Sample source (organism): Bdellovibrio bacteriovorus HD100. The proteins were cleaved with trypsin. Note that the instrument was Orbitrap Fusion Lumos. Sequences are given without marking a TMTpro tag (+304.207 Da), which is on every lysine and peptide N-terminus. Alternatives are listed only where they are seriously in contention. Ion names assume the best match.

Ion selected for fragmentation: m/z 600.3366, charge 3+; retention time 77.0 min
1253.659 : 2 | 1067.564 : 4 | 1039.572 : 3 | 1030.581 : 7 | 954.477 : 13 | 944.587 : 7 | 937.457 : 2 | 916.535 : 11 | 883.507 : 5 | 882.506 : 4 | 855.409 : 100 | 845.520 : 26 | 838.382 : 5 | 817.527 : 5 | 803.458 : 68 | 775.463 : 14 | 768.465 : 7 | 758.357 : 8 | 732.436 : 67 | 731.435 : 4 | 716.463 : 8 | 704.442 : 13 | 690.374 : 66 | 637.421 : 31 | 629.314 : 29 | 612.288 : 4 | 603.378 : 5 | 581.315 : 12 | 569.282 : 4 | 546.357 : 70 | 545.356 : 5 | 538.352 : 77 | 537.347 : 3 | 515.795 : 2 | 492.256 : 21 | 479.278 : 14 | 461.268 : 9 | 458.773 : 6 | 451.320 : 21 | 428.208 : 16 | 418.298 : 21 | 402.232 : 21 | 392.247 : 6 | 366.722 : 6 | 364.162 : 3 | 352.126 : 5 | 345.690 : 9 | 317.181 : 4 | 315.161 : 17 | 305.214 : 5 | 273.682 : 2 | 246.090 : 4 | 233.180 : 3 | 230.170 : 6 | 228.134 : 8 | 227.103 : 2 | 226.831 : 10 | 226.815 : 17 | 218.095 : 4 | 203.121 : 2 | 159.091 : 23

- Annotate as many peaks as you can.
  492.26 (y4+) | 629.31 (y5+ +H) | 315.16 (y5++) | 758.36 (y6+ +E) | 855.41 (y7+ +P) | 428.21 (y7++) | 954.48 (y8+ +V) | 1067.56 (y9+ +L) | 418.30 (b1+ +L) | 546.36 (b2+ +Q) | 732.44 (b3+ +W) | 845.52 (b4+ +L) | 944.59 (b5+ +V) | 612.29 (y5-NH3+) | 838.38 (y7-NH3+) | 937.46 (y8-NH3+) | 704.44 (a3+) | 817.53 (a4+) | 227.10 (PE internal) | 364.16 (PEH internal) | 159.09 (imm. W) | 305.21 (intact tag)

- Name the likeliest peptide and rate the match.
  LQWLVPEHGPYR (near certain)

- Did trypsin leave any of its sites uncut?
  Missed cleavages: none.

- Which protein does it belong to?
  Uncharacterized FAD-dependent dehydrogenase (Bd1860, Q6MLZ3), residues 20 to 31.